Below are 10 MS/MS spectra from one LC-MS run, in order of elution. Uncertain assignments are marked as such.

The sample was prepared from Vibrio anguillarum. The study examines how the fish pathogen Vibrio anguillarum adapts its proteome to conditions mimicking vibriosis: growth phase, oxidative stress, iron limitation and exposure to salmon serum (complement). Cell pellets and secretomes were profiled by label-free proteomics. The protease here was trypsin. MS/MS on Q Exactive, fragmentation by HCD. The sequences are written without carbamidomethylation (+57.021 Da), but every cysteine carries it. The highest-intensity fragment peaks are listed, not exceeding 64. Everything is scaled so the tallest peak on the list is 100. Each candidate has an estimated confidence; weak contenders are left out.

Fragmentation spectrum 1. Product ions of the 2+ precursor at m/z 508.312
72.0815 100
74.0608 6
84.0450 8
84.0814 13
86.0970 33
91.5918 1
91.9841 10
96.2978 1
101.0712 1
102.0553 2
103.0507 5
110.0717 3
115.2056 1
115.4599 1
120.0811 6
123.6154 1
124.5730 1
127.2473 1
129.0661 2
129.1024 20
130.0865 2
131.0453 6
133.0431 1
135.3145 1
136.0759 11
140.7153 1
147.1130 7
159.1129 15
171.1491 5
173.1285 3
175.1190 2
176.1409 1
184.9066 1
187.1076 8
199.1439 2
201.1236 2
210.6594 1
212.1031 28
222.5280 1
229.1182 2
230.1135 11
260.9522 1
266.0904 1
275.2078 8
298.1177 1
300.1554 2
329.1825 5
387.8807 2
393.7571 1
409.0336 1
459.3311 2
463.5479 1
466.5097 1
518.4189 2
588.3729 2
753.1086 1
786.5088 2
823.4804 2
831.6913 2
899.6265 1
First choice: [Carbamyl]-SVVVEAIKK [strong, 90%]
Modifications: carbamylation on the N-terminus; Protein match: Pyruvate dehydrogenase E1 component (aceE, A0A289G9Q7); Position in protein: 870-878; Stretches of unproven order: A6-I7
Marked peaks:
| m/z | ion |
|---|---|
| 72.0815 | immonium V |
| 86.0970 | immonium L/I |
| 212.1031 | b2-H2O |
| 129.1024 | y1-H2O |
| 84.0814 | immonium K-NH3 |
| 230.1135 | b2 |
| 275.2078 | y2 |
| 84.0450 | immonium E-H2O |
| 147.1130 | y1 |
| 131.0453 | b1 |
| 329.1825 | b3 |
| 171.1491 | internal VV-CO |
| 103.0507 | a1 |
| 130.0865 | y1-NH3 |
| 786.5088 | y7 |
| 588.3729 | y5 |
| 300.1554 | internal VEA |
| 199.1439 | internal VV |
| 459.3311 | y4 |
| 102.0553 | immonium E |
| 201.1236 | internal VE-CO |
| 229.1182 | internal VE |
| 393.7571 | y7^2 |

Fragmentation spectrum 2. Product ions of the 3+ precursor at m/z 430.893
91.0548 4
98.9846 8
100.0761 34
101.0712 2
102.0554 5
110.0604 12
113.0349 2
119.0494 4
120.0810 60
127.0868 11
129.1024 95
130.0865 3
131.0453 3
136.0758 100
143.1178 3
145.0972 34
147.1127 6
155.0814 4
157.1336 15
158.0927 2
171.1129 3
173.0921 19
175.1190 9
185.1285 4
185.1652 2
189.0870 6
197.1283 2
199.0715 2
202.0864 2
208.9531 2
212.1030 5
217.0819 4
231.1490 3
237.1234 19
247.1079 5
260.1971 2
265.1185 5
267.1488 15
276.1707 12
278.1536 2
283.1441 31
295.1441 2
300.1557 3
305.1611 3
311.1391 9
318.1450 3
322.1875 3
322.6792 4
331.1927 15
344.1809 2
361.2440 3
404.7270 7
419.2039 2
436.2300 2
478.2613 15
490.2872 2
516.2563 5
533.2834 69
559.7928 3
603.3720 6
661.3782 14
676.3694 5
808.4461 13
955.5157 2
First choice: ATYFFKPNFR [very strong, 99%]
Modifications: none; Stretches of unproven order: A1-T2
Marked peaks:
| m/z | ion |
|---|---|
| 136.0758 | immonium Y |
| 533.2834 | y4 |
| 120.0810 | immonium F |
| 145.0972 | a2 |
| 283.1441 | internal YF-CO |
| 173.0921 | b2 |
| 237.1234 | internal TY-CO |
| 267.1488 | y4^2 |
| 478.2613 | y7^2 |
| 331.1927 | y5^2 |
| 661.3782 | y5 |
| 808.4461 | y6 |
| 276.1707 | internal FK |
| 175.1190 | y1 |
| 311.1391 | internal YF |
| 404.7270 | y6^2 |
| 247.1079 | internal TY-H2O |
| 516.2563 | y4-NH3 |
| 212.1030 | internal PN |
| 265.1185 | internal TY |
| 155.0814 | b2-H2O |
| 322.6792 | y5-NH3^2 |
| 559.7928 | y8^2 |
| 322.1875 | y2 |
| 305.1611 | y2-NH3 |
| 318.1450 | b3-H2O |
| 436.2300 | y3 |
| 419.2039 | y3-NH3 |
| 955.5157 | y7 |
| 158.0927 | y1-NH3 |
| 295.1441 | internal FF |

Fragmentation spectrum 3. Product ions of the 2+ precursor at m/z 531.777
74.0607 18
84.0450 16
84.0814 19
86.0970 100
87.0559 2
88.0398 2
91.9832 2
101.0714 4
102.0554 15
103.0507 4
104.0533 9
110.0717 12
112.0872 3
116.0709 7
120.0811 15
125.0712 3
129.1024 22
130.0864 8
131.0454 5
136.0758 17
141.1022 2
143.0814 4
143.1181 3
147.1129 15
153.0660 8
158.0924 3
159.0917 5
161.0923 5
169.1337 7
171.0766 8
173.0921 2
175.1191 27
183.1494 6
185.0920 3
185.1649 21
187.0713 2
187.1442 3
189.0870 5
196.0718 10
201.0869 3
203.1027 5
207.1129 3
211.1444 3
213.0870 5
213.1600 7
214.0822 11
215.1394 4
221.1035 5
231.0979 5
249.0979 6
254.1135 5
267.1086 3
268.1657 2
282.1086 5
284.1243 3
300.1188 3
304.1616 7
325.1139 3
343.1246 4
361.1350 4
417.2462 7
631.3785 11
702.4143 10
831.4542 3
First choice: [Carbamyl]-STEATLLER [strong, 85%]; else other [very weak, 15%]
Modifications: carbamylation on the N-terminus; Stretches of unproven order: T5-L6
Marked peaks:
| m/z | ion |
|---|---|
| 86.0970 | immonium L/I |
| 175.1191 | y1 |
| 74.0607 | immonium T |
| 84.0450 | immonium E-H2O |
| 102.0554 | immonium E |
| 214.0822 | b2-H2O |
| 631.3785 | y5 |
| 702.4143 | y6 |
| 304.1616 | y2 |
| 417.2462 | y3 |
| 131.0454 | b1 |
| 103.0507 | a1 |
| 343.1246 | b3-H2O |
| 361.1350 | b3 |
| 158.0924 | y1-NH3 |
| 112.0872 | immonium R-NH3 |
| 831.4542 | y7 |

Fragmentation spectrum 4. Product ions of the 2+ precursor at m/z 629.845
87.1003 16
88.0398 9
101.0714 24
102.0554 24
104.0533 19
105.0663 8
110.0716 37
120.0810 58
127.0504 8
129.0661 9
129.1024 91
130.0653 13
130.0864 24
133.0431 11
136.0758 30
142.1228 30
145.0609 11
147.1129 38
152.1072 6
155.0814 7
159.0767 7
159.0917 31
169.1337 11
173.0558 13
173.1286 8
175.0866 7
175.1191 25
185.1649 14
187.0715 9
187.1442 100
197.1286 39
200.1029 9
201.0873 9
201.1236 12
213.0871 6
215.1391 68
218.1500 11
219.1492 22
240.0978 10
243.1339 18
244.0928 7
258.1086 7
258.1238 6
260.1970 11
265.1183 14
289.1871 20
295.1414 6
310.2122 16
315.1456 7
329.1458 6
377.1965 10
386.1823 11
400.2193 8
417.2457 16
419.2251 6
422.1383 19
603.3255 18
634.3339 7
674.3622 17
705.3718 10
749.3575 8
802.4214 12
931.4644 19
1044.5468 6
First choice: ITIEQAWQAAK [very strong, 99%]
Modifications: none; Stretches of unproven order: I1-T2
Marked peaks:
| m/z | ion |
|---|---|
| 187.1442 | a2 |
| 129.1024 | y1-H2O |
| 215.1391 | b2 |
| 197.1286 | b2-H2O |
| 147.1129 | y1 |
| 159.0917 | immonium W |
| 102.0554 | immonium E |
| 130.0864 | y1-NH3 |
| 101.0714 | immonium Q |
| 289.1871 | y3 |
| 931.4644 | y8 |
| 603.3255 | y5 |
| 674.3622 | y6 |
| 310.2122 | b3-H2O |
| 417.2457 | y4 |
| 201.1236 | y2-NH3 |
| 802.4214 | y7 |
| 386.1823 | internal QAW |
| 218.1500 | y2 |
| 400.2193 | y4-NH3 |
| 329.1458 | internal EQA |
| 1044.5468 | y9 |

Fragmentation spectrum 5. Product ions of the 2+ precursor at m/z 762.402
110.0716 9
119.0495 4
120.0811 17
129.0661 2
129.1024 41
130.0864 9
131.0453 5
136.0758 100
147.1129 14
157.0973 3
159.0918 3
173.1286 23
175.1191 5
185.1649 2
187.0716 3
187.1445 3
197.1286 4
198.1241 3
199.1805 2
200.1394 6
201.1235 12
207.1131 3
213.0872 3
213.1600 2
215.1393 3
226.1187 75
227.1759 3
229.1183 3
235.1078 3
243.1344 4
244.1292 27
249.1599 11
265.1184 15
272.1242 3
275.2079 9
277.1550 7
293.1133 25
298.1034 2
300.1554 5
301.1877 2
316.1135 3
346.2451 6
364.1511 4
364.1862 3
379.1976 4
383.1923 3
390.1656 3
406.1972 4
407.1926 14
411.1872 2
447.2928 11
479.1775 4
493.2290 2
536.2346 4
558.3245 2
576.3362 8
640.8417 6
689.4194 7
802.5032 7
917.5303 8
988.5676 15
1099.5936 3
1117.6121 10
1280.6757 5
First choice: [Carbamyl]-SLYEADLLETAKK [strong, 90%]
Modifications: carbamylation on the N-terminus; Protein match: Phosphoglycerate kinase (pgk, A0ABD4QZ19); Position in protein: 232-244; Stretches of unproven order: none
Marked peaks:
| m/z | ion |
|---|---|
| 136.0758 | immonium Y |
| 226.1187 | b2-H2O |
| 129.1024 | y1-H2O |
| 244.1292 | b2 |
| 293.1133 | internal YE |
| 988.5676 | y9 |
| 265.1184 | internal YE-CO |
| 147.1129 | y1 |
| 407.1926 | b3 |
| 201.1235 | internal DL-CO |
| 447.2928 | y4 |
| 249.1599 | internal LY-CO |
| 1117.6121 | y10 |
| 275.2079 | y2 |
| 130.0864 | y1-NH3 |
| 917.5303 | y8 |
| 576.3362 | y5 |
| 277.1550 | internal LY |
| 689.4194 | y6 |
| 802.5032 | y7 |
| 346.2451 | y3 |
| 640.8417 | y11^2 |
| 200.1394 | internal AK |
| 300.1554 | internal ADL |
| 131.0453 | b1 |
| 1280.6757 | y11 |
| 479.1775 | internal YEAD |
| 379.1976 | a3 |
| 243.1344 | internal LE |
| 536.2346 | b4 |
| 406.1972 | internal LYE |
| 364.1511 | internal YEA |
| 215.1393 | internal LE-CO |
| 229.1183 | internal DL |
| 1099.5936 | y10-H2O |
| 187.0716 | internal AD |
| 227.1759 | internal LL |
| 316.1135 | internal EAD |
| 301.1877 | internal TAK |
| 199.1805 | internal LL-CO |
| 558.3245 | y5-H2O |
| 298.1034 | internal EAD-H2O |

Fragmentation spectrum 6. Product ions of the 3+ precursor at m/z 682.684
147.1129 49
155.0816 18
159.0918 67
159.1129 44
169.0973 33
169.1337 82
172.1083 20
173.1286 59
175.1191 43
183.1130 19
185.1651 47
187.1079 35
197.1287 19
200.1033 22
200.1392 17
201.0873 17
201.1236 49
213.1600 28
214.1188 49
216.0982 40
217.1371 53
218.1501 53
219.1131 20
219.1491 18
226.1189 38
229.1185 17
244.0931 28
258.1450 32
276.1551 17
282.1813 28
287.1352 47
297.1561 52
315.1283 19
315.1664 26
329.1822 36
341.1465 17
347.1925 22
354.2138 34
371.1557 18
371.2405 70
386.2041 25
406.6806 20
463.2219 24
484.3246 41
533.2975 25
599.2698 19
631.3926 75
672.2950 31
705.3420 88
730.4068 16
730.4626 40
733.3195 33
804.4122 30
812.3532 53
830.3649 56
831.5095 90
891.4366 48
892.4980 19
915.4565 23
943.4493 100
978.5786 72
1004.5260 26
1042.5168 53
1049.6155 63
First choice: [Carbamyl]-DRIEDASLVLSVGDSVEAK [moderate, 70%]; else other [very weak, 30%]
Marked peaks:
| m/z | ion |
|---|---|
| 943.4493 | b8 |
| 705.3420 | y7 |
| 830.3649 | b7 |
| 812.3532 | b7-H2O |
| 1042.5168 | b9 |
| 218.1501 | y2 |
| 201.1236 | y2-NH3 |
| 147.1129 | y1 |
| 891.4366 | y9 |
| 329.1822 | y3-H2O |
| 258.1450 | y5-H2O^2 |
| 672.2950 | b5 |
| 804.4122 | y8 |
| 1004.5260 | y10 |
| 533.2975 | y5 |
| 463.2219 | b8-H2O^2 |
| 915.4565 | a8 |
| 347.1925 | y3 |
| 406.6806 | b7-H2O^2 |
| 200.1392 | y2-H2O |

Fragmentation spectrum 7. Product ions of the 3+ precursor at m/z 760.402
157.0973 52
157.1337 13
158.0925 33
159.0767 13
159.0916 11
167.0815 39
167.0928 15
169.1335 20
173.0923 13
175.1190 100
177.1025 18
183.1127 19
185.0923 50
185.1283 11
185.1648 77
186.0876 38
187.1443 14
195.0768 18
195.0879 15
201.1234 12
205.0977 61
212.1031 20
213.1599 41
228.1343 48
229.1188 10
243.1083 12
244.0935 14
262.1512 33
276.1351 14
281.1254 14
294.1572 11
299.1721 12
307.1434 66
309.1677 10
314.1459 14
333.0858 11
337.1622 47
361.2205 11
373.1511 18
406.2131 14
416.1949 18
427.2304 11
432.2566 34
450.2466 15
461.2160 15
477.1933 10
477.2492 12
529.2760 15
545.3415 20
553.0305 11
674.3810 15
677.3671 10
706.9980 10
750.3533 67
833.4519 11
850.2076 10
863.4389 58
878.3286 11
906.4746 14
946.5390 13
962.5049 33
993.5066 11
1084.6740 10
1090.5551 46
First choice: [Carbamyl]-VGHIDGQLVLNPSMTELAVSR [strong, 90%]
Modifications: carbamylation on the N-terminus; Protein match: Polyribonucleotide nucleotidyltransferase (pnp, A0ABR9Z6Z0); Position in protein: 155-175; Stretches of unproven order: V1-H3, D5-Q7, L10-N11, M14-T15
Marked peaks:
| m/z | ion |
|---|---|
| 175.1190 | y1 |
| 750.3533 | b7 |
| 863.4389 | b8 |
| 337.1622 | b3 |
| 1090.5551 | y10 |
| 432.2566 | y4 |
| 158.0925 | y1-NH3 |
| 962.5049 | b9 |
| 262.1512 | y2 |
| 545.3415 | y5 |
| 450.2466 | b4 |
| 674.3810 | y6 |
| 906.4746 | y8 |
| 299.1721 | internal GQL |
| 361.2205 | y3 |
| 993.5066 | y9 |
| 309.1677 | a3 |

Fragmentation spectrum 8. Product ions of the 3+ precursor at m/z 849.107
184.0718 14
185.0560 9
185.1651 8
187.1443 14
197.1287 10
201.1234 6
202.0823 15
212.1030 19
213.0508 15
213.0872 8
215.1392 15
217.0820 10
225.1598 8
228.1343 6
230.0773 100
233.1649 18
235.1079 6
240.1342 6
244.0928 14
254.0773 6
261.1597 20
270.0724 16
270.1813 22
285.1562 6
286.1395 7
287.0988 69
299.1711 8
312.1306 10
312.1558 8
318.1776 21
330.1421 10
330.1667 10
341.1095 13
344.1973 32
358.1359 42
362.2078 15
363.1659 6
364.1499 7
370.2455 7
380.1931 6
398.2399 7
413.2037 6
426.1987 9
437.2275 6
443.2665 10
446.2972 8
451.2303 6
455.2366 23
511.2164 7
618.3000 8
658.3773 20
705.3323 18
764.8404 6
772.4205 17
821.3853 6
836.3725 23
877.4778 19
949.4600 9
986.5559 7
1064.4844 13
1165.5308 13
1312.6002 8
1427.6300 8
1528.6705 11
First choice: LFTVPNPAAADNFAETINPDSLVK at M+1 [strong, 85%]; else other [very weak, 15%]
Modifications: none; Protein match: Glutamine--tRNA ligase (glnS, A0AAW4ATZ8); Position in protein: 477-500; Stretches of unproven order: L1-F2, V4-E15, T16-I17, P19-D20, S21-K24
Marked peaks:
| m/z | ion |
|---|---|
| 344.1973 | b3-H2O |
| 261.1597 | b2 |
| 658.3773 | y6 |
| 233.1649 | a2 |
| 772.4205 | y7 |
| 362.2078 | b3 |
| 215.1392 | y4-NH3^2 |
| 443.2665 | b4-H2O |
| 446.2972 | y4 |
| 986.5559 | y9 |

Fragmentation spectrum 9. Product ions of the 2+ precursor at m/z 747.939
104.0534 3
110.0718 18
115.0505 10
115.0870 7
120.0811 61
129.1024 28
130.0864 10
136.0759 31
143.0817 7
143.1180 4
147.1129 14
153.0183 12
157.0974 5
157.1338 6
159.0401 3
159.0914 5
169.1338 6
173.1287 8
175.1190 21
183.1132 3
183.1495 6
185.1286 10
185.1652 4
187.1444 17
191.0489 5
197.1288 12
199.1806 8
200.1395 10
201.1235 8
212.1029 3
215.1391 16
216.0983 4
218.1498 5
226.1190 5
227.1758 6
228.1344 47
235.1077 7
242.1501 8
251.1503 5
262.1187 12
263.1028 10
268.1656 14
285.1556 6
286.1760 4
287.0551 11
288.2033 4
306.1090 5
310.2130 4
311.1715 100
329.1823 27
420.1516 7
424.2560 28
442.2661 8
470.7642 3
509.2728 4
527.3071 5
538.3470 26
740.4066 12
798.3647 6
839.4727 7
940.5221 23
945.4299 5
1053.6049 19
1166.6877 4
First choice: [Carbamyl]-ALTILTVSDHIIR [moderate, 80%]; else other [very weak, 20%]
Marked peaks:
| m/z | ion |
|---|---|
| 311.1715 | b3-H2O |
| 228.1344 | b2 |
| 424.2560 | b4-H2O |
| 329.1823 | b3 |
| 538.3470 | y4 |
| 940.5221 | y8 |
| 175.1190 | y1 |
| 1053.6049 | y9 |
| 110.0718 | immonium H |
| 187.1444 | internal LT-CO |
| 215.1391 | internal LT |
| 740.4066 | y6 |
| 197.1288 | internal LT-H2O |
| 115.0505 | b1 |
| 200.1395 | a2 |
| 201.1235 | internal TV |
| 442.2661 | b4 |
| 173.1287 | internal TV-CO |
| 199.1806 | internal IL-CO |
| 839.4727 | y7 |
| 227.1758 | internal IL |
| 527.3071 | y9^2 |
| 251.1503 | internal HI |
| 288.2033 | y2 |
| 1166.6877 | y10 |
| 470.7642 | y8^2 |
| 183.1132 | internal TV-H2O |

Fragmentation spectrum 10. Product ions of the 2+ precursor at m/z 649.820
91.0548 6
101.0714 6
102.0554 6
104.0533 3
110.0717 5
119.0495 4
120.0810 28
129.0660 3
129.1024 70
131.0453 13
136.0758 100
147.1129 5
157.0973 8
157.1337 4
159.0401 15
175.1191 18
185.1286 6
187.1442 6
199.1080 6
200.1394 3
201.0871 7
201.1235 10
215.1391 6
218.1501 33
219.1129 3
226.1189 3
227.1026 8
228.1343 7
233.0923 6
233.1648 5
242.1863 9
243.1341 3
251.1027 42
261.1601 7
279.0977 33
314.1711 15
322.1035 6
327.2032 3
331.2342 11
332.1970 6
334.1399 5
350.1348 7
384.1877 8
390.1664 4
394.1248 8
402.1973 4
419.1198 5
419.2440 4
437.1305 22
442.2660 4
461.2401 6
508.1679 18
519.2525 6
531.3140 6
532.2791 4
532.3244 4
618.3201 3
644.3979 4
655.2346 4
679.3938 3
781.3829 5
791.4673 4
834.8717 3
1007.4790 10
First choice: [Carbamyl]-DYDAFLAEIKA [strong, 85%]; else other [very weak, 15%]
Modifications: carbamylation on the N-terminus; Stretches of unproven order: A7-E8, K10-A11
Marked peaks:
| m/z | ion |
|---|---|
| 136.0758 | immonium Y |
| 251.1027 | internal YD-CO |
| 279.0977 | internal YD |
| 218.1501 | y2 |
| 120.0810 | immonium F |
| 437.1305 | b3 |
| 508.1679 | b4 |
| 159.0401 | b1 |
| 314.1711 | internal LAE |
| 131.0453 | a1 |
| 331.2342 | y3 |
| 201.1235 | y2-NH3 |
| 242.1863 | internal IK |
| 261.1601 | internal FL |
| 350.1348 | internal YDA |
| 201.0871 | internal AE |
| 215.1391 | internal EI-CO |
| 322.1035 | b2 |
| 332.1970 | internal AFL |
| 185.1286 | internal LA |
| 461.2401 | internal FLAE |
| 531.3140 | y5 |
| 102.0554 | immonium E |
| 233.1648 | internal FL-CO |
| 334.1399 | internal DAF |
| 419.1198 | b3-H2O |
| 791.4673 | y7 |
| 644.3979 | y6 |
| 442.2660 | y4-H2O |
| 655.2346 | b5 |
| 157.1337 | internal LA-CO |
| 243.1341 | internal EI |
| 200.1394 | y2-H2O |
| 219.1129 | internal AF |